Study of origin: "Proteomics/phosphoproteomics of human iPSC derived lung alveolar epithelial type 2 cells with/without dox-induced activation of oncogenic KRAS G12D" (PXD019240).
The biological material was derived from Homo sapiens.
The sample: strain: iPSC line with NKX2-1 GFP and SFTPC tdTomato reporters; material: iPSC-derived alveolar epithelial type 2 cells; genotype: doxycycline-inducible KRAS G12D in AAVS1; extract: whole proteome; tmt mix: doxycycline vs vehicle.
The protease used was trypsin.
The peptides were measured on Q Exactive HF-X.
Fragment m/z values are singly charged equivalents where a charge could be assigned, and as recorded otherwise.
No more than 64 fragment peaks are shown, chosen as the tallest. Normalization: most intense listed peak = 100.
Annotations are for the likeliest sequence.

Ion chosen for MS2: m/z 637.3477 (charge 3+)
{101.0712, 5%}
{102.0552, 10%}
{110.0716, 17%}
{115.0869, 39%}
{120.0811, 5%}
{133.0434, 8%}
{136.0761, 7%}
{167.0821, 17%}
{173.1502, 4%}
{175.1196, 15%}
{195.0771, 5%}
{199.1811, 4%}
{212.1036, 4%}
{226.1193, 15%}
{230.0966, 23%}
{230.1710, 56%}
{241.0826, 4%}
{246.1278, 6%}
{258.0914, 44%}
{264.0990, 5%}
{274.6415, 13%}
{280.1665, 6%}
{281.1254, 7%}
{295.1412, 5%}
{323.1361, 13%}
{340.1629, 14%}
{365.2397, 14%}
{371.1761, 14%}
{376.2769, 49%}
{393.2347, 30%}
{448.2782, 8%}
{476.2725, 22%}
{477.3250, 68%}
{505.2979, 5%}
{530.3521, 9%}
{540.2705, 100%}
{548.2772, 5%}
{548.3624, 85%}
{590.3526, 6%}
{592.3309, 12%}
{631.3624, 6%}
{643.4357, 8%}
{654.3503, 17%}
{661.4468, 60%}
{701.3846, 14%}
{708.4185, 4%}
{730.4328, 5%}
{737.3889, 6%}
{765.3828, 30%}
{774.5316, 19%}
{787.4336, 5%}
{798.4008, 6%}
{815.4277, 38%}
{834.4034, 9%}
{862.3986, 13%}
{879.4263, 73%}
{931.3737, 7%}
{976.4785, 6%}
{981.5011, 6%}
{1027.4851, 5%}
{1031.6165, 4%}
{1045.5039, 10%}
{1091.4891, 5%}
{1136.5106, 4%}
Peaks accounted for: 376.2769 y1 +K[TMT6plex] | 477.3250 y2 +T | 548.3624 y3 +A | 661.4468 y4 +I | 774.5316 y5 +I | 1031.6165 y7 +PC[Carbamidomethyl] | 393.2347 b1 +[TMT6plex]-Y | 540.2705 b2 +M[Oxidation] | 765.3828 b4 +PQ | 879.4263 b5 +N | 976.4785 b6 +P | 1136.5106 b7 +C[Carbamidomethyl] | 530.3521 y3-H2O | 643.4357 y4-H2O | 476.2725 b2-CH4SO | 701.3846 b4-CH4SO | 815.4277 b5-CH4SO | 862.3986 b5-NH3 | 365.2397 a1 | 737.3889 a4 | 212.1036 int(NP) | 226.1193 int(PQ) | 230.0966 int(PC[Carbamidomethyl]-CO) | 258.0914 int(PC[Carbamidomethyl]) | 340.1629 int(PQN) | 371.1761 int(PC[Carbamidomethyl]I) | 101.0712 imm(Q) | 133.0434 imm(C(cam)) | 136.0761 imm(Y) | 230.1710 whole tag
Hits:
- [TMT6plex]-YM[Oxidation]PQNPC[Carbamidomethyl]IIATK[TMT6plex] (prob. 99%)
Mods: a TMT 6/10/11-plex tag on the N-terminus, oxidation on M2, carbamidomethylation on C7 and a TMT 6/10/11-plex tag on K12
Molecular formula: C79[13C]8H142N18[15N]2O23S2
Calculated mass: 1909.0207 Da
Error: +0.3 ppm
Explained intensity: 74%
Bonds covered: 10 of 11
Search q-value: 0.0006
From protein: Histone-binding protein RBBP4 (RBBP4, Q09028)
Precursor neutral mass: 1909.021 Da